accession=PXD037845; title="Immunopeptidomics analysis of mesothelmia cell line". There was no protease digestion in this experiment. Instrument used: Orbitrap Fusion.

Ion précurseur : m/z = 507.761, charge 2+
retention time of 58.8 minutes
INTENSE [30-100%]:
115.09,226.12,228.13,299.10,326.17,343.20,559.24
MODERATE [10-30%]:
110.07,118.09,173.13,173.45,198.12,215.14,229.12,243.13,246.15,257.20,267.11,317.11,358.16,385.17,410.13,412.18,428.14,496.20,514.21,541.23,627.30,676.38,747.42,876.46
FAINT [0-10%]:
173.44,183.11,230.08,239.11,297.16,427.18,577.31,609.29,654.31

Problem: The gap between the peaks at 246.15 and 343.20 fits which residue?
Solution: Peak-to-peak difference 97.05; matches proline (P), residue mass 97.05.

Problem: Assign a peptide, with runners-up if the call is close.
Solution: LEDNSIPQV, almost certain, 99%

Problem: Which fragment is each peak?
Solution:
y1+: 118.09
a2+: 215.14
y2-H2O+: 228.13
y2-NH3+: 229.12
b2+: 243.13
y2+: 246.15
int DNS-H2O: 299.10
int DNS: 317.11
y3-NH3+: 326.17
y3+: 343.20
b3+: 358.16
b5-H2O+: 541.23
b5+: 559.24
b6-H2O+: 654.31